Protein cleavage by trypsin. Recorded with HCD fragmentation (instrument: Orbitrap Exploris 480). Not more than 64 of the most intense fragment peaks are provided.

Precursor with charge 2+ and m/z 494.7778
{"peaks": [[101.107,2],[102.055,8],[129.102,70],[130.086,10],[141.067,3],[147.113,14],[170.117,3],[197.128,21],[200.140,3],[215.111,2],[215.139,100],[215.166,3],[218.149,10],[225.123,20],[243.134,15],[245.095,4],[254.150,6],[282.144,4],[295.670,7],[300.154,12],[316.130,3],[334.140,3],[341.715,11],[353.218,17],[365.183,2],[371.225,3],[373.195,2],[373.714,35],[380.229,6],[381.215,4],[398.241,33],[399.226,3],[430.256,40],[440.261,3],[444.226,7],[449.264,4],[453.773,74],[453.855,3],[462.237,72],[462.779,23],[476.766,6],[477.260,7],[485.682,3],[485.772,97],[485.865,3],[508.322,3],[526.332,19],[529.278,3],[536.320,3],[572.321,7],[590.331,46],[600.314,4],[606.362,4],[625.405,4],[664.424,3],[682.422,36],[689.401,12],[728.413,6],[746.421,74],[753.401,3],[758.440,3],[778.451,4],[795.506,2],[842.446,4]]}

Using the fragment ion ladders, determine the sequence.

Precursor record: m/z 494.7778 | charge 2+ | neutral mass 987.541 Da.

y ions in order from the C-terminus, measured from water plus a proton (19.018):
y1 147.113: +128.095 = K
y2 218.149: +71.036 = A
y3 365.183: +147.034 = M(+15.99)
y4 462.237: +97.054 = P
y5 590.331: +128.094 = K
y6 689.401: +99.070 = V
y7 746.421: +57.020 = G
How far from the last y ion to MH+? 242.13 = perhaps E + L/I, or K + N (order unknown)

b ladder from the N-terminus, baseline proton = 1.007:
b2 243.134: +242.127 = perhaps E + L/I, or K + N (order unknown)
b3 300.154: +57.020 = G
b4 399.226: +99.072 = V
b(n) 842.446: +443.220 = unidentified residues
From the final b ion to the whole peptide (MH+ minus water): 128.09 = K

These singly charged ions give only part of the sequence: [242.127]GVKPM(+15.99)AK.

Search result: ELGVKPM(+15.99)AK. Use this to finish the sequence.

242.127 Da is EL, whose residues add up to 242.127.
Its calculated mass is 987.542 Da, and the precursor gives 987.541.

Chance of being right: 99%
Identified fragments: {"215.139": "a2", "485.772": "precursor-H2O^2+", "746.421": "y7", "462.237": "y4", "129.102": "y1-H2O", "590.331": "y5", "430.256": "y8^2+", "682.422": "y7-CH4SO", "373.714": "y7^2+", "398.241": "y4-CH4SO", "462.779": "precursor-CH4SO^2+", "225.123": "b2-H2O", "526.332": "y5-CH4SO", "243.134": "b2", "147.113": "y1", "300.154": "b3", "689.401": "y6", "341.715": "y7-CH4SO^2+", "218.149": "y2", "130.086": "y1-NH3", "102.055": "a1", "444.226": "y4-H2O", "295.670": "y5^2+", "245.095": "internal PM(+15.99)", "606.362": "b6-H2O", "282.144": "b3-H2O", "625.405": "y6-CH4SO", "842.446": "b8", "381.215": "b4-H2O", "316.130": "internal PM(+15.99)A", "200.140": "y2-H2O", "753.401": "b7-H2O", "399.226": "b4", "365.183": "y3", "795.506": "y8-CH4SO", "101.107": "immonium K"}